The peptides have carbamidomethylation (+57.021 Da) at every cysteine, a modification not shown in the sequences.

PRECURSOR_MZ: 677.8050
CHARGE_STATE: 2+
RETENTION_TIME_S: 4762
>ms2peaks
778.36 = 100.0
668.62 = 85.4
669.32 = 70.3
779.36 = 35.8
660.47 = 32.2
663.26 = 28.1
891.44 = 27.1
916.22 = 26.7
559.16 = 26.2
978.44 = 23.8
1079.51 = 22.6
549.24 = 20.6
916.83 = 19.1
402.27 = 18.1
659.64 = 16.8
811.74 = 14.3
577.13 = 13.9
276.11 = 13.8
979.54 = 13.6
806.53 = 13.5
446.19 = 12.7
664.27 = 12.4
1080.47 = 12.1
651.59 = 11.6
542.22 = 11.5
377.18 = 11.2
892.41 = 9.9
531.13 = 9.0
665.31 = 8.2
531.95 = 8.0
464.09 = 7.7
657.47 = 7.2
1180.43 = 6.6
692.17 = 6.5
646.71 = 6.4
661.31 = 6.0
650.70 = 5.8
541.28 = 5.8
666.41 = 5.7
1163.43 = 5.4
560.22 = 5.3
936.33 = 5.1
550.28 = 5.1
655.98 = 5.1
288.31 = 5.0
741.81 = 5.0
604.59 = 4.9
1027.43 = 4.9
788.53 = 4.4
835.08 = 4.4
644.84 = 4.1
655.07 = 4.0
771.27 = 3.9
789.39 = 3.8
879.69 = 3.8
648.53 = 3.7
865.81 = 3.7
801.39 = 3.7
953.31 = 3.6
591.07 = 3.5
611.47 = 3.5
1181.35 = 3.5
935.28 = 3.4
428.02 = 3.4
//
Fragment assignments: y2+ +IR (288.31); y3+ +N (402.27); y4+ +F (549.24); y5+ +N (663.26); y6+ +D (778.36); y7+ +I (891.44); y8+ +S (978.44); y9+ +T (1079.51); b2+ +CD (276.11); b3+ +T (377.18); b4+ +S (464.09); b5+ +I (577.13); b6+ +D (692.17); b8+ +NF (953.31); b10+ +NI (1180.43); b5-H2O+ (559.16); b8-H2O+ (935.28); b8-NH3+ (936.33); b10-NH3+ (1163.43); b4-H2O+ or y7++ (446.19); y4-H2O+ or y9-H2O++ (531.13); p-H2O++ (668.62); y4+ isotope (550.28); b5-H2O+ isotope (560.22); y5+ isotope (664.27); y6+ isotope (779.36); y7+ isotope (892.41); y8+ isotope (979.54); y9+ isotope (1080.47); b10+ isotope (1181.35)
Best match: CDTSIDNFNIR (almost certain)
Molecular formula: C55H87N17O21S
Calculated mass: 1353.5983 Da
Mass error: -2.1 ppm
Explained intensity: 62%
Bond coverage: 9 of 10
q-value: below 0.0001
Precursor neutral mass: 1353.595 Da

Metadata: The sample under study is from Magallana gigas. The sample: material: gill mitochondria; extract: phosphoprotein-enriched mitochondrial proteins. Proteolytic enzyme: trypsin. The technique used to fragment the peptides was CID. Fragments were measured at unit resolution, so match them within 0.5 m/z.